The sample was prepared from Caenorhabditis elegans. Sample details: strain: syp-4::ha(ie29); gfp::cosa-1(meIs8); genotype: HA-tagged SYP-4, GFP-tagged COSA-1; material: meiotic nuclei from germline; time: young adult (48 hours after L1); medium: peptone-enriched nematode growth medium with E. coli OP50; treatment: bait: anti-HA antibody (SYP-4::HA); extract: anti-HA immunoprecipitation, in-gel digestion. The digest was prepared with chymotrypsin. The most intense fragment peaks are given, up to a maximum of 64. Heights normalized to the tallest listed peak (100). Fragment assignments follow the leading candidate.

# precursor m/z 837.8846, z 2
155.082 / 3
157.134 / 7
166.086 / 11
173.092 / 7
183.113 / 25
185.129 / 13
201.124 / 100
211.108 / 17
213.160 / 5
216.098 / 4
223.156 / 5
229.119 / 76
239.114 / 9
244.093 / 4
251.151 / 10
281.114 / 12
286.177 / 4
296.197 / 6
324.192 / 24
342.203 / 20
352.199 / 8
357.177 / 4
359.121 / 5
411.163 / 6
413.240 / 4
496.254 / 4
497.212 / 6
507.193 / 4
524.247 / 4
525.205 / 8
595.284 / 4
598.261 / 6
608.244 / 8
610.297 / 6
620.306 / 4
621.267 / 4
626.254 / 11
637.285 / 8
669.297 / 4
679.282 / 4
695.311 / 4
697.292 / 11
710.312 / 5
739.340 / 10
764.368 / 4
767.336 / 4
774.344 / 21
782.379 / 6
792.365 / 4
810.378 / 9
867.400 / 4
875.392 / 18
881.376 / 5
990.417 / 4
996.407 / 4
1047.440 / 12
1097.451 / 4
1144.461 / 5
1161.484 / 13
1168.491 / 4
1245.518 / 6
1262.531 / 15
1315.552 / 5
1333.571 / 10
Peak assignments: 155.082 [internal AT-H2O]; 157.134 [internal LA-CO]; 166.086 [y1]; 173.092 [internal AT]; 185.129 [internal LA]; 201.124 [a2]; 211.108 [b2-H2O]; 213.160 [internal VL]; 216.098 [internal TN]; 223.156 [internal HL-CO]; 229.119 [b2]; 239.114 [internal TH]; 244.093 [internal GGE]; 251.151 [internal HL]; 281.114 [y2]; 286.177 [internal LAT]; 324.192 [b3-H2O]; 342.203 [b3]; 352.199 [internal THL]; 357.177 [internal LGGE]; 359.121 [internal GGED]; 411.163 [internal GDTH]; 413.240 [b4]; 637.285 [y6]; 774.344 [y7]; 875.392 [y8]; 990.417 [y9]; 1047.440 [y10]; 1144.461 [y11-NH3]; 1161.484 [y11]; 1262.531 [y12]; 1315.552 [y13-H2O]; 1333.571 [y13]
Shortlist:
* EVLATNGDTHLGGEDF | 0.99
Modified residues: none
Elemental formula: C71H107N19O28
Monoisotopic mass: 1673.7533 Da
Precursor mass error: +0.8 ppm
Explained intensity: 71%
Bond coverage: 11 of 15
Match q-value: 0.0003
Neutral mass: 1673.755 Da